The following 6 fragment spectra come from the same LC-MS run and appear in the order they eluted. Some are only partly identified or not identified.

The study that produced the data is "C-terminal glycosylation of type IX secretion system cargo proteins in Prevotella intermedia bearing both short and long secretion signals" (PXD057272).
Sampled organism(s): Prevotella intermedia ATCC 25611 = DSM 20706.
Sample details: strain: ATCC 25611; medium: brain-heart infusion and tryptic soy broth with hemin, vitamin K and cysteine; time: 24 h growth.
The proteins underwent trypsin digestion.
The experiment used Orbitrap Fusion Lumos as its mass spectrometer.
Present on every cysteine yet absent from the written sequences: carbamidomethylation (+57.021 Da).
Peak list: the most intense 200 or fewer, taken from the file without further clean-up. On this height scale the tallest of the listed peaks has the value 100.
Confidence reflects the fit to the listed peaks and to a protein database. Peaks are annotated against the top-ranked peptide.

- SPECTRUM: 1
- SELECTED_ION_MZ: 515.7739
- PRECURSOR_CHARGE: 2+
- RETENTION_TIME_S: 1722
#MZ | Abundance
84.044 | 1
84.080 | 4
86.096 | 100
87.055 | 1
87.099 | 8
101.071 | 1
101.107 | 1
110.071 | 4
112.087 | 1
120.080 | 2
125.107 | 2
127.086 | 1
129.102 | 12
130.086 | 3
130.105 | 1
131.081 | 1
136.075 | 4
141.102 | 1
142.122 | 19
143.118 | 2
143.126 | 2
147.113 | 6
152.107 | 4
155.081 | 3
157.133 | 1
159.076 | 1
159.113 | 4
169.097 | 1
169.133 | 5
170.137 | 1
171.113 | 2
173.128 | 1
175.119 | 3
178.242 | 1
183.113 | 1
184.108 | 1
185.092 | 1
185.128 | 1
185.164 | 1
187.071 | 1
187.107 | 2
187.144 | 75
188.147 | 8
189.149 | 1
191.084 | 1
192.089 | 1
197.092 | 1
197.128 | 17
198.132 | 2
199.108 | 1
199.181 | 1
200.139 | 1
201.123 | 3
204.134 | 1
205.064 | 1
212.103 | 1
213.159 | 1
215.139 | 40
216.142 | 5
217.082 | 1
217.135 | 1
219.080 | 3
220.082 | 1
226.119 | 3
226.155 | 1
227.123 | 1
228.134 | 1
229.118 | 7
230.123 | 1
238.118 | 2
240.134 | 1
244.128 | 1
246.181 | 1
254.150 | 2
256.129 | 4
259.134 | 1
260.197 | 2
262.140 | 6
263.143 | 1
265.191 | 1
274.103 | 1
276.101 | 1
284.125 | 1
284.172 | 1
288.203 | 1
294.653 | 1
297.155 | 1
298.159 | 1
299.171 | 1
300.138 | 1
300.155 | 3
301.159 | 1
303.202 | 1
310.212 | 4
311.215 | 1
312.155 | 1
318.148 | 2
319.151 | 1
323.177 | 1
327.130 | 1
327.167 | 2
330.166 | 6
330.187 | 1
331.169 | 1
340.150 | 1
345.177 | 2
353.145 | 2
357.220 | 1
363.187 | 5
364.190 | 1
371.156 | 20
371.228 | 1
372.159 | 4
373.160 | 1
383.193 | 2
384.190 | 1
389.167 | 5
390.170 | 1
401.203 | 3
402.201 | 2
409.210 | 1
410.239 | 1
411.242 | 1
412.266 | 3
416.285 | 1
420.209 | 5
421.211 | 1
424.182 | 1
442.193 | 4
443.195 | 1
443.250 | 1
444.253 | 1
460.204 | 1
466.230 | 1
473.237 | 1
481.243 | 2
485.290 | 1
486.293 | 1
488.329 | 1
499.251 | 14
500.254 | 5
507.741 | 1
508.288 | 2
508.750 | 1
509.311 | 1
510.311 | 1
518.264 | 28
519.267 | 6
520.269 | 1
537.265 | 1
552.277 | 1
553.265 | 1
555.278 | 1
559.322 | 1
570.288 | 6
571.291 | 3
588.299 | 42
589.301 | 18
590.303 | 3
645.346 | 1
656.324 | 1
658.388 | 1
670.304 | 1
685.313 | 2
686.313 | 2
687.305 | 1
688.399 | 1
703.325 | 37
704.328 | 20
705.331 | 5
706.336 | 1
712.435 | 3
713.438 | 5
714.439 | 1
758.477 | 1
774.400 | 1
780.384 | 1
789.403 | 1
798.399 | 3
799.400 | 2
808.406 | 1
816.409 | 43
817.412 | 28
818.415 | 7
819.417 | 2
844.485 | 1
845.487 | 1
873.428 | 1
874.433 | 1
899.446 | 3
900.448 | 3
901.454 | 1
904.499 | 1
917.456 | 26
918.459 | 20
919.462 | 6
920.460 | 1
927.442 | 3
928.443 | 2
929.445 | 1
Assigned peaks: y1 +K = 147.113, y2 +D = 262.140, y3 +T = 363.187, y4 +G = 420.209, y5++ +P = 259.134, y6 +A = 588.299, y6++ = 294.653, y7 +D = 703.325, y8 +L = 816.409, y9 +T = 917.456, b2 +IT = 215.139, b4 +LD = 443.250, y1-H2O = 129.102, y1-NH3 = 130.086, y2-H2O = 244.128, y3-H2O = 345.177, y4-H2O = 402.201, y5-H2O = 499.251, y6-H2O = 570.288, y7-H2O = 685.313, y8-H2O = 798.399, y9-H2O = 899.446, b2-H2O = 197.128, b3-H2O = 310.212, a2 = 187.144, int(PG-CO) = 127.086, int(GT-CO) = 131.081, int(AP-CO) = 141.102, int(PG) = 155.081, int(GT) = 159.076, int(AP) = 169.097, int(DA) = 187.071, int(LD-CO) = 201.123, int(TD) = 217.082, int(APG) = 226.119, int(LD) = 229.118, int(PGT-H2O) = 238.118, int(PGT) = 256.129, int(GTD) = 274.103, int(DAP) = 284.125, int(LDA) = 300.155, int(TLD-H2O) = 312.155, int(APGT) = 327.167, int(TLD) = 330.166, int(PGTD) = 371.156, int(TLDA) = 401.203, imm(K-NH3) = 84.080, imm(L/I) = 86.096, imm(K) = 101.107, imm(L/I) 13C = 87.099, y1-H2O 13C = 130.105, a2 13C = 188.147, a2 13C2 = 189.149, b2-H2O 13C = 198.132, b2 13C = 216.142, int(APG) 13C = 227.123, int(LD) 13C = 230.123, y2 13C = 263.143, int(LDA) 13C = 301.159, b3-H2O 13C = 311.215, int(TLD) 13C = 331.169, y3 13C = 364.190, int(PGTD) 13C = 372.159, int(PGTD) 13C2 = 373.160, y4 13C = 421.211, b4 13C = 444.253, y5-H2O 13C = 500.254, y6-H2O 13C = 571.291, y6 13C = 589.301, y6 13C2 = 590.303, y7-H2O 13C = 686.313, y7 13C = 704.328, y7 13C2 = 705.331, y7 13C3 = 706.336, y8-H2O 13C = 799.400, y8 13C = 817.412, y8 13C2 = 818.415, y8 13C3 = 819.417, y9-H2O 13C = 900.448, y9-H2O 13C2 = 901.454, y9 13C = 918.459, y9 13C2 = 919.462, y9 13C3 = 920.460
Plausible peptides: {"ITLDAPGTDK": "99%"}

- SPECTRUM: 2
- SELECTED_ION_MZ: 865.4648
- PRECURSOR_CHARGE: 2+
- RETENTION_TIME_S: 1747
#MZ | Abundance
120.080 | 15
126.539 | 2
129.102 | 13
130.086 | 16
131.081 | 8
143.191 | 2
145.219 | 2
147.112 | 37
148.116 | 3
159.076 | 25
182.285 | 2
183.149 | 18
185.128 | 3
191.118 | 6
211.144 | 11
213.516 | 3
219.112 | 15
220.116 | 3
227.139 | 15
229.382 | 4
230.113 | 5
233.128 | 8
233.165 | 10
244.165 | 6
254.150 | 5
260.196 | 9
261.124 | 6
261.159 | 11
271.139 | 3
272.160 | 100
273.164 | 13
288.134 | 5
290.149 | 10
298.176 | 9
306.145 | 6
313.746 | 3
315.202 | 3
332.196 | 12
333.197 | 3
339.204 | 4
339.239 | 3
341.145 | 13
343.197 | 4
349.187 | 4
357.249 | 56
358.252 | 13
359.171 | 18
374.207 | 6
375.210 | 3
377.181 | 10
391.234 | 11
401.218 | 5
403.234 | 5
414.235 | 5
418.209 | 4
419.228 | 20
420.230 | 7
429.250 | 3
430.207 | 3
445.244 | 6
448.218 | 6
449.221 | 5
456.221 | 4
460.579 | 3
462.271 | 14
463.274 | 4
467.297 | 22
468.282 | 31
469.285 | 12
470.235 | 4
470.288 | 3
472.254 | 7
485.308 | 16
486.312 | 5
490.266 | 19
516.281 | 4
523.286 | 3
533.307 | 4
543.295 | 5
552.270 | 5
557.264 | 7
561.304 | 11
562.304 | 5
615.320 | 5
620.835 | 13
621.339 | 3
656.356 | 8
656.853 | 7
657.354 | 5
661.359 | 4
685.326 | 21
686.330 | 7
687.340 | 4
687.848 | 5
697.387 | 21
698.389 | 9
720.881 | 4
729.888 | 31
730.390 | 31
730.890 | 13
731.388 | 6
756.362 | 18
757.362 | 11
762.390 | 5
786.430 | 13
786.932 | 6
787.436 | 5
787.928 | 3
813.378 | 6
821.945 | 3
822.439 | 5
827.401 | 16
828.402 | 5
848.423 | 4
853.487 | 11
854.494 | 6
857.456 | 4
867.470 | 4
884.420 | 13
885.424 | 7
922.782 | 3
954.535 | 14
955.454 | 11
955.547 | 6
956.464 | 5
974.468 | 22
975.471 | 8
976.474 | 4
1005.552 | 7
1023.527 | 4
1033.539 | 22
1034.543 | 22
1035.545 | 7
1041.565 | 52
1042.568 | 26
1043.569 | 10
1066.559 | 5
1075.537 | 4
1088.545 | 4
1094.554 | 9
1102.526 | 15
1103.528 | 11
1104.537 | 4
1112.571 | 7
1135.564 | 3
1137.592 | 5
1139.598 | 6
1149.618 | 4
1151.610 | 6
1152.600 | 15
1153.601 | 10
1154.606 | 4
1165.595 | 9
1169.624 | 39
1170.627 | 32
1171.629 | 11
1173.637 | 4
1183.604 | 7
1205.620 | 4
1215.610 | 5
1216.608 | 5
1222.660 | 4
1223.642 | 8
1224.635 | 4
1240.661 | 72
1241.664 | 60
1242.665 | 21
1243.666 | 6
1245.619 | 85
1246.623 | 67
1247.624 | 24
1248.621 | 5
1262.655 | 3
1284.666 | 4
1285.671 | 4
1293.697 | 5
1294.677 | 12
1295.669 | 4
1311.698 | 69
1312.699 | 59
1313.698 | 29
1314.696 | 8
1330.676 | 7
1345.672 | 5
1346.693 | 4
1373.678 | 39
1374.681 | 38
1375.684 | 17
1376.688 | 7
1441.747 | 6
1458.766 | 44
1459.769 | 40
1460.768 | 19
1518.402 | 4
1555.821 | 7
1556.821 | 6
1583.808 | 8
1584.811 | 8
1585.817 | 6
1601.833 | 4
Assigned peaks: y1 +K = 147.112, y2 +I = 260.196, y3 +P = 357.249, y4 +Q = 485.308, y6 +PD = 697.387, y7 +R = 853.487, y8 +T = 954.535, y9 +S = 1041.565, y10 +Q = 1169.624, y11 +A = 1240.661, y11++ = 620.835, y12 +A = 1311.698, y12++ = 656.356, y13 +F = 1458.766, y13++ = 729.888, y14++ +I = 786.430, y15++ +A = 821.945, b2 +SA = 159.076, b3 +I = 272.160, b4 +F = 419.228, b5 +A = 490.266, b6 +A = 561.304, b10 = 1033.539, b12 +PD = 1245.619, b13 +Q = 1373.678, b15 +PI = 1583.808, y1-H2O = 129.102, y1-NH3 = 130.086, y3-H2O = 339.239, y4-H2O = 467.297, y4-NH3 = 468.282, y10-H2O = 1151.610, y10-NH3 = 1152.600, y11-H2O = 1222.660, y11-NH3 = 1223.642, y12-H2O = 1293.697, y12-NH3 = 1294.677, y13-NH3 = 1441.747, y13-H2O++ = 720.881, b3-H2O = 254.150, b4-H2O = 401.218, b5-H2O = 472.254, b6-H2O = 543.295, a2 = 131.081, a3 = 244.165, a4 = 391.234, a5 = 462.271, a6 = 533.307, a10 = 1005.552, a15 = 1555.821, int(PI-CO) = 183.149, int(AI) = 185.128, int(FA-CO) = 191.118, int(PI) = 211.144, int(FA) = 219.112, int(IF-CO) = 233.165, int(IF) = 261.159, int(AAQ) = 271.139, int(FAA) = 290.149, int(AIF) = 332.196, int(QPI) = 339.204, int(PDQ) = 341.145, int(AIFA) = 403.234, int(FAAQ) = 418.209, int(TRPD) = 470.235, imm(F) = 120.080, y1 13C = 148.116, int(FA) 13C = 220.116, b3 13C = 273.164, int(AIF) 13C = 333.197, y3 13C = 358.252, b4 13C = 420.230, a5 13C = 463.274, y4-NH3 13C = 469.285, y4-NH3 13C2 = 470.288, y4 13C = 486.312, b6 13C = 562.304, y11++ 13C = 621.339, y12++ 13C = 656.853, y12++ 13C2 = 657.354, y6 13C = 698.389, y13++ 13C = 730.390, y13++ 13C2 = 730.890, y13++ 13C3 = 731.388, y14++ 13C = 786.932, y14++ 13C2 = 787.436, y7 13C = 854.494, b10 13C = 1034.543, b10 13C2 = 1035.545, y9 13C = 1042.568, y9 13C2 = 1043.569, y10-NH3 13C = 1153.601, y10-NH3 13C2 = 1154.606, y10 13C = 1170.627, y10 13C2 = 1171.629, y11-NH3 13C = 1224.635, y11 13C = 1241.664, y11 13C2 = 1242.665, y11 13C3 = 1243.666, b12 13C = 1246.623, b12 13C2 = 1247.624, b12 13C3 = 1248.621, y12 13C = 1312.699, y12 13C2 = 1313.698, y12 13C3 = 1314.696, b13 13C = 1374.681, b13 13C2 = 1375.684, b13 13C3 = 1376.688, y13 13C = 1459.769, y13 13C2 = 1460.768, a15 13C = 1556.821, b15 13C = 1584.811, b15 13C2 = 1585.817
Plausible peptides: {"SAIFAAQSTRPDQPIK": "99%"}

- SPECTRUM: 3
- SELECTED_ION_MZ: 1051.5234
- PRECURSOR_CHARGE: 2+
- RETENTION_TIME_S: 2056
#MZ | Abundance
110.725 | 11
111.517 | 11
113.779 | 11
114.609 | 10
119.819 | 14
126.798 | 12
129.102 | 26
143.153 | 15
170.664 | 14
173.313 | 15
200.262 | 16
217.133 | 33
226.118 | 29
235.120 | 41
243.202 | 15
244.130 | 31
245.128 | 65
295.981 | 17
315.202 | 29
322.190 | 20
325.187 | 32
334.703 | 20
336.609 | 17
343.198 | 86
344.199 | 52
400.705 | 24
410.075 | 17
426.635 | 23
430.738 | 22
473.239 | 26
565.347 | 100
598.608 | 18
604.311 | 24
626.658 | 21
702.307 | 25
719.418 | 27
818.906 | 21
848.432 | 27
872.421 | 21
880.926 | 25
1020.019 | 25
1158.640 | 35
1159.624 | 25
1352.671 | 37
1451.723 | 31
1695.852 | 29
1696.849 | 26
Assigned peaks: y5 = 565.347, b2 +KD = 244.130, b3 +V = 343.198, y1-H2O = 129.102, y7-CH4SO = 719.418, y13-CH4SO = 1451.723, y15-CH4SO = 1695.852, b2-H2O = 226.118, b3-H2O = 325.187, a3 = 315.202, int(HIA) = 322.190, int(VPF) = 344.199, int(PFVE) = 473.239, int(PFVEND) = 702.307, y15-CH4SO 13C = 1696.849
Plausible peptides: {"KDVPFVENDQFM(+15.99)APHIAK": "60%", "something unlisted": "40%"}

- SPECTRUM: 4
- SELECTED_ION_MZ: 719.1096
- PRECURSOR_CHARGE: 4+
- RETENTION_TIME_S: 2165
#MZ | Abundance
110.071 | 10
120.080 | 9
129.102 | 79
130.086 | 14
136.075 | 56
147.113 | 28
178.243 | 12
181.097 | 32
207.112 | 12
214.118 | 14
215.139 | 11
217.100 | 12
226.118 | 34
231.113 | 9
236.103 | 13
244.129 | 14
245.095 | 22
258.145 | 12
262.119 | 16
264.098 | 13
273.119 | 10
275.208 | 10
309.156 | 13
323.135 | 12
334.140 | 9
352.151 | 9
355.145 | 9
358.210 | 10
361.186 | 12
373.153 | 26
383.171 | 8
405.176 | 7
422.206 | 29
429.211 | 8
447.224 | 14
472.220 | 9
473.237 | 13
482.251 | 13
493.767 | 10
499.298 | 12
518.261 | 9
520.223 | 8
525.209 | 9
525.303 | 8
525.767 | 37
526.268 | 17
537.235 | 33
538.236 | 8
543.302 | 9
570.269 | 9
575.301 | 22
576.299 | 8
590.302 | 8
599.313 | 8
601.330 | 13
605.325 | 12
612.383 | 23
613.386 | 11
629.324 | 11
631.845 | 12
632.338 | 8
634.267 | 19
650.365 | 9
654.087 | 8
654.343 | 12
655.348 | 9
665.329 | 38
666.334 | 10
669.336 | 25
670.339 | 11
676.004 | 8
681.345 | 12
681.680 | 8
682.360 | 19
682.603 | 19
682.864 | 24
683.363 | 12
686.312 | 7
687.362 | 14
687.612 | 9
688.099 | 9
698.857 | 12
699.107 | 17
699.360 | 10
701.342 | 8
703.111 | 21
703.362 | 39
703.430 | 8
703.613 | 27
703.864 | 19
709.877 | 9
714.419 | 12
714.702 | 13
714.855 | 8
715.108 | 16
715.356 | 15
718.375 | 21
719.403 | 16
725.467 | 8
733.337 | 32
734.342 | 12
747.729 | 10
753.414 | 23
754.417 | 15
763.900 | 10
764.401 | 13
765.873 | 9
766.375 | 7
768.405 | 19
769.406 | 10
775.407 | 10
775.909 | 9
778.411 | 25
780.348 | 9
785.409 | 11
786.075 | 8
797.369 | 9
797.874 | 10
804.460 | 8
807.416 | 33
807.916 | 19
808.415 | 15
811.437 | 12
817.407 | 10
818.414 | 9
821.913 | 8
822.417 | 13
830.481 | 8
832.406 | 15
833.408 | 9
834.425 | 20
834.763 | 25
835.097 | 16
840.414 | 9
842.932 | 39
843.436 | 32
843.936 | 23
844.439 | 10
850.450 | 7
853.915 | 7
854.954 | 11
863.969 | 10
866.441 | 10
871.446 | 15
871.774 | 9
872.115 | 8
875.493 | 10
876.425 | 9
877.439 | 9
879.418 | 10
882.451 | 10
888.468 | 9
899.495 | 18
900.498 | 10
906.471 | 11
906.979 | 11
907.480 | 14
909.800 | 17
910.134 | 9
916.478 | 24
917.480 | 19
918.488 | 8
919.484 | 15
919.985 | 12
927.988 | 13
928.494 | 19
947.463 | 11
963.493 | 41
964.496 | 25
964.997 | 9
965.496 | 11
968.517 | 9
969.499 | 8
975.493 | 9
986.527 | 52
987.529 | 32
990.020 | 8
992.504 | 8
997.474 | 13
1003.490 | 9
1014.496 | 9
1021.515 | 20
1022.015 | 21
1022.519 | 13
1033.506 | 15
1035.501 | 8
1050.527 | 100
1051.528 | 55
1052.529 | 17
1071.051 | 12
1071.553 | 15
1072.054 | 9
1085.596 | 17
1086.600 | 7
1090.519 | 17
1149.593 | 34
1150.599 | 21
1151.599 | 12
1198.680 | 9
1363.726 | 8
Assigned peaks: y1 +K = 147.113, y3 +M(+15.99)Q = 422.206, y4 +D = 537.235, y5 +K = 665.329, y6 +L = 778.411, y7 +Q = 906.471, y8 +G = 963.493, y8++ = 482.251, y9 +S = 1050.527, y9++ = 525.767, y10 +V = 1149.593, y10++ = 575.301, y11++ +L = 631.845, y12 +T = 1363.726, y12++ = 682.360, y13++ +Y = 763.900, y14++ +S = 807.416, y15++ +A = 842.932, y18++ +NDK = 1021.515, y18+++ = 681.345, y19++ +V = 1071.051, y21+++ +NV = 785.409, y22+++ +F = 834.425, b2 +M(+15.99)P = 245.095, b3 +Q = 373.153, b4 +F = 520.223, b5 +N = 634.267, b6 +V = 733.337, b7 +V = 832.406, y1-H2O = 129.102, y1-NH3 = 130.086, y2-NH3 = 258.145, y3-CH4SO = 358.210, y3-NH3 = 405.176, y4-CH4SO = 473.237, y5-CH4SO = 601.330, y6-CH4SO = 714.419, y7-H2O = 888.468, y8-CH4SO = 899.495, y9-CH4SO = 986.527, y9-NH3 = 1033.506, y9-CH4SO++ = 493.767, y10-CH4SO = 1085.596, y10-CH4SO++ = 543.302, y11-CH4SO = 1198.680, y12-CH4SO++ = 650.365, b2-CH4SO = 181.097, b3-CH4SO = 309.156, b3-H2O = 355.145, b5-CH4SO = 570.269, b6-CH4SO = 669.336, b7-CH4SO = 768.405, b8-CH4SO = 882.451, b9-CH4SO = 997.474, b14-H2O++ = 797.369, b15-H2O++ = 853.915, b17-NH3++ = 947.463, a2 = 217.100, prec-CH4SO++++ = 703.111, prec-NH3++++ = 714.855, int(NV) = 214.118, int(TL) = 215.139, int(PQ) = 226.118, int(DK) = 244.129, int(FN) = 262.119, int(SGQ) = 273.119, int(SYT-H2O) = 334.140, int(SYT) = 352.151, int(FNV) = 361.186, int(NDKA) = 429.211, imm(F) = 120.080, imm(Y) = 136.075, y9++ 13C = 526.268, y4 13C = 538.236, y5 13C = 666.334, b6-CH4SO 13C = 670.339, y18+++ 13C = 681.680, y12++ 13C = 682.864, y12++ 13C2 = 683.363, prec-CH4SO++++ 13C = 703.362, prec-CH4SO++++ 13C2 = 703.613, prec-CH4SO++++ 13C3 = 703.864, prec-NH3++++ 13C = 715.108, prec-NH3++++ 13C2 = 715.356, b6 13C = 734.342, y13++ 13C = 764.401, b7-CH4SO 13C = 769.406, b14-H2O++ 13C = 797.874, y14++ 13C = 807.916, y14++ 13C2 = 808.415, b7 13C = 833.408, y22+++ 13C = 834.763, y22+++ 13C2 = 835.097, y15++ 13C = 843.436, y15++ 13C2 = 843.936, y15++ 13C3 = 844.439, y8-CH4SO 13C = 900.498, y8 13C = 964.496, y8 13C2 = 965.496, y9-CH4SO 13C = 987.529, y18++ 13C = 1022.015, y18++ 13C2 = 1022.519, y9 13C = 1051.528, y9 13C2 = 1052.529, y19++ 13C = 1071.553, y19++ 13C2 = 1072.054, y10-CH4SO 13C = 1086.600, y10 13C = 1150.599, y10 13C2 = 1151.599
Plausible peptides: {"M(+15.99)PQFNVVNDKASYTLVSGQLKDM(+15.99)QK": "99%"}

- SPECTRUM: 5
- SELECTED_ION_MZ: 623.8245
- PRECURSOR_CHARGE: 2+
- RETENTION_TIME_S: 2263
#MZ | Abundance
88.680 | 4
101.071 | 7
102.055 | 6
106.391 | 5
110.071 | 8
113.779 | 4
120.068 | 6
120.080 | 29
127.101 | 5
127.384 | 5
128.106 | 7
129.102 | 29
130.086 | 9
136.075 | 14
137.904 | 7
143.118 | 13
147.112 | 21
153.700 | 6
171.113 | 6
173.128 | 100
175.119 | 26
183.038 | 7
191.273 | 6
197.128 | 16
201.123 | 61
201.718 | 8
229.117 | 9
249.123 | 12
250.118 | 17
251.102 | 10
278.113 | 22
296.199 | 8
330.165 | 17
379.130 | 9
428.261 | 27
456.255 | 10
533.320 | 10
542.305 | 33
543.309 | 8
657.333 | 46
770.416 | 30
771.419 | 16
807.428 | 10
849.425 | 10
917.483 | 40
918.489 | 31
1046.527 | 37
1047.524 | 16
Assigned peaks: y1 +R = 175.119, y4 +PGV = 428.261, y5 +N = 542.305, y6 +D = 657.333, y7 +I = 770.416, y8 +F = 917.483, y9 +E = 1046.527, b2 +SI = 201.123, b3 +E = 330.165, a2 = 173.128, int(ID) = 229.117, imm(E) = 102.055, imm(F) = 120.080, y5 13C = 543.309, y7 13C = 771.419, y8 13C = 918.489, y9 13C = 1047.524
Plausible peptides: {"SIEFIDNPGVR": "99%"}

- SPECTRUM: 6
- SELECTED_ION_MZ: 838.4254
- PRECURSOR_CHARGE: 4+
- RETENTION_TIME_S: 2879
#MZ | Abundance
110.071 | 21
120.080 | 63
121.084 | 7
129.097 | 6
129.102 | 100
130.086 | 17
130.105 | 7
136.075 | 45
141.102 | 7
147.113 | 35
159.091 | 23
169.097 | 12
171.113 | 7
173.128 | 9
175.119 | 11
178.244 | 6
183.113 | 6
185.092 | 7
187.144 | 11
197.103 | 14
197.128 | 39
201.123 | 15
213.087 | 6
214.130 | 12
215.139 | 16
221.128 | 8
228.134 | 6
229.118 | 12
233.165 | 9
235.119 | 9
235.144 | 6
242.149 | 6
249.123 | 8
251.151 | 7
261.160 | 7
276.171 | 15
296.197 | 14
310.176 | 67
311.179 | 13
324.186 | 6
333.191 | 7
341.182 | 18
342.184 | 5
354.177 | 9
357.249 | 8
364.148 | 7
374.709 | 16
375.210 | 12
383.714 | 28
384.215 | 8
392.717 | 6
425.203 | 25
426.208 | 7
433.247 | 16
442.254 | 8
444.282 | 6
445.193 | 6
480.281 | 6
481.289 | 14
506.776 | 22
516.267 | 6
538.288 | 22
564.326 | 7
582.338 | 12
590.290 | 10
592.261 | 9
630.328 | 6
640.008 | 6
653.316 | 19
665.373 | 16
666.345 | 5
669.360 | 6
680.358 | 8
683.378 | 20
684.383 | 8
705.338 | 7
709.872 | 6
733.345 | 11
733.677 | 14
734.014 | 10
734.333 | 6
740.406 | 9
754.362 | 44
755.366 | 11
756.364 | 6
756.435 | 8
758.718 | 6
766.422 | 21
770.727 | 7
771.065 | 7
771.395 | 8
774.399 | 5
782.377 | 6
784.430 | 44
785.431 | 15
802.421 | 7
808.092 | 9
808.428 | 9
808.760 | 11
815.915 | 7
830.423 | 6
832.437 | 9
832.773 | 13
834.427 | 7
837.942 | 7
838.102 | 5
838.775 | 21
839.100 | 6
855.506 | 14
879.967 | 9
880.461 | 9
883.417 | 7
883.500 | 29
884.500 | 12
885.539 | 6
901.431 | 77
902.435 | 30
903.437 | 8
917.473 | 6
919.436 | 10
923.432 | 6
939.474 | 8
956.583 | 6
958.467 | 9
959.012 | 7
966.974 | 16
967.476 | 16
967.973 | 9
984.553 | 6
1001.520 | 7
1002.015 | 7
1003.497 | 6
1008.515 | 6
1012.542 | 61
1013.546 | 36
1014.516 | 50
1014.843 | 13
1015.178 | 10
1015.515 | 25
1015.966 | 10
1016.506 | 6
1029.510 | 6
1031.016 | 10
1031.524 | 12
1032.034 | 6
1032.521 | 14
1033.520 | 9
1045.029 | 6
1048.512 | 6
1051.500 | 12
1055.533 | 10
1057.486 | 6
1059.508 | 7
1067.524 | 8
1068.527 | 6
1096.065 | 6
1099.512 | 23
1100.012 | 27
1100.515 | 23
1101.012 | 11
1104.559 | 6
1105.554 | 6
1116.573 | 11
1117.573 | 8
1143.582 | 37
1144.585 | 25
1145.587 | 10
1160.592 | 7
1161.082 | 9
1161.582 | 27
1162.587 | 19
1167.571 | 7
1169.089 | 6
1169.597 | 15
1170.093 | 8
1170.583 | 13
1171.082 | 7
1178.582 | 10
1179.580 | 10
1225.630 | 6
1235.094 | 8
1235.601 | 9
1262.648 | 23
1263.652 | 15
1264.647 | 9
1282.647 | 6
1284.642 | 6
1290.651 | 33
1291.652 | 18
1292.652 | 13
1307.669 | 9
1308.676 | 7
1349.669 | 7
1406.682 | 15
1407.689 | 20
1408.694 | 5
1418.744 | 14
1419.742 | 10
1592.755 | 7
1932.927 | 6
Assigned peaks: y1 +K = 147.113, y2 +Y = 310.176, y3 +D = 425.203, y4 +I = 538.288, y5 +D = 653.316, y6 +T = 754.362, y7 +F = 901.431, y8 +L = 1014.516, y9 +F = 1161.582, y11 +ST = 1349.669, y12 +G = 1406.682, y13 +W = 1592.755, y16 +PDK = 1932.927, y16++ = 966.974, y17++ +K = 1031.016, y18++ +F = 1104.559, b2 +GR = 214.130, b5 +PAV = 481.289, b6 +T = 582.338, b7 +T = 683.378, b8 +T = 784.430, b8++ = 392.717, b9 +V = 883.500, b9++ = 442.254, b10 +E = 1012.542, b10++ = 506.776, b11 +M = 1143.582, b12 +F = 1290.651, b13 +K = 1418.744, b13++ = 709.872, b15++ +PD = 815.915, b16++ +K = 879.967, b18++ +WG = 1001.520, b19++ +S = 1045.029, b21++ +TF = 1169.089, b22++ +L = 1225.630, y1-H2O = 129.102, y1-NH3 = 130.086, y7-H2O = 883.417, y16-NH3++ = 958.467, b2-NH3 = 197.103, b6-H2O = 564.326, b7-H2O = 665.373, b7-H2O++ = 333.191, b8-H2O = 766.422, b8-H2O++ = 383.714, b9-H2O++ = 433.247, a8 = 756.435, a9 = 855.506, a10 = 984.553, int(PA-CO) = 141.102, int(PA) = 169.097, int(AV) = 171.113, int(VT-CO) = 173.128, int(VT-H2O) = 183.113, int(PD-CO) = 185.092, int(VT) = 201.123, int(PD) = 213.087, int(TF-CO) = 221.128, int(VE) = 229.118, int(FL-CO) = 233.165, int(TF) = 249.123, int(FL) = 261.160, int(FK) = 276.171, int(KPD) = 341.182, int(FTD) = 364.148, int(TDID) = 445.193, imm(F) = 120.080, imm(Y) = 136.075, imm(W) = 159.091, imm(F) 13C = 121.084, y1-H2O 13C = 130.105, y2 13C = 311.179, int(KPD) 13C = 342.184, b8-H2O++ 13C = 384.215, y3 13C = 426.208, b7 13C = 684.383, y6 13C = 755.366, y6 13C2 = 756.364, b8 13C = 785.431, b9 13C = 884.500, y7 13C = 902.435, y7 13C2 = 903.437, y16++ 13C = 967.476, y16++ 13C2 = 967.973, b18++ 13C = 1002.015, b10 13C = 1013.546, y8 13C = 1015.515, y17++ 13C = 1031.524, y17++ 13C2 = 1032.034, b11 13C = 1144.585, b11 13C2 = 1145.587, y9 13C = 1162.587, b21++ 13C = 1169.597, b21++ 13C2 = 1170.093, b12 13C = 1291.652, b12 13C2 = 1292.652, y12 13C = 1407.689, y12 13C2 = 1408.694, b13 13C = 1419.742
Plausible peptides: {"GRPAVTTTVEMFKPDKWGSTFLFTDIDYK": "99%"}